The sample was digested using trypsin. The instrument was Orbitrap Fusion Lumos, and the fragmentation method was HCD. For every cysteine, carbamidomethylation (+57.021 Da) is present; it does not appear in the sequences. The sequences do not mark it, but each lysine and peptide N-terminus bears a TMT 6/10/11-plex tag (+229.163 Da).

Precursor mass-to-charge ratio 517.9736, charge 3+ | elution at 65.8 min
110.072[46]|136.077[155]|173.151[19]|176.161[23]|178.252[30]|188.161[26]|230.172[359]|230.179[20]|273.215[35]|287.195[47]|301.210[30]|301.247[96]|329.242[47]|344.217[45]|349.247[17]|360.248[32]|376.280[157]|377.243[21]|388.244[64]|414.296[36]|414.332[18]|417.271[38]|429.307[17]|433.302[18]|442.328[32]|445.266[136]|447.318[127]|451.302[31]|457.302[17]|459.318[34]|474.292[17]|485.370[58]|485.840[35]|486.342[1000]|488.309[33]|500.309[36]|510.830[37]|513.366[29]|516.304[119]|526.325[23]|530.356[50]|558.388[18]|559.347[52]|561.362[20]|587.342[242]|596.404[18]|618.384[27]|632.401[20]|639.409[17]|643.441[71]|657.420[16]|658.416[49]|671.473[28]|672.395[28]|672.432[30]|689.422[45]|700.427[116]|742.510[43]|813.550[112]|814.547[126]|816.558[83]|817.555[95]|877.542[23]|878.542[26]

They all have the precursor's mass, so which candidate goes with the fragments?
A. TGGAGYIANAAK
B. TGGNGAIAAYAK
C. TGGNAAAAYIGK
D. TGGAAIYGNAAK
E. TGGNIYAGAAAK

The answer is D.

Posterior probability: 98%
Explained peaks: 136.077 Y immonium, 230.172 cleaved tag, 360.248 a2, 376.280 y1, 388.244 b2, 417.271 a3, 429.307 y2-H2O, 445.266 b3, 447.318 y2, 488.309 a4, 516.304 b4, 559.347 a5, 587.342 b5, 632.401 y4, 672.395 y5-NH3, 672.432 a6, 689.422 y5, 700.427 b6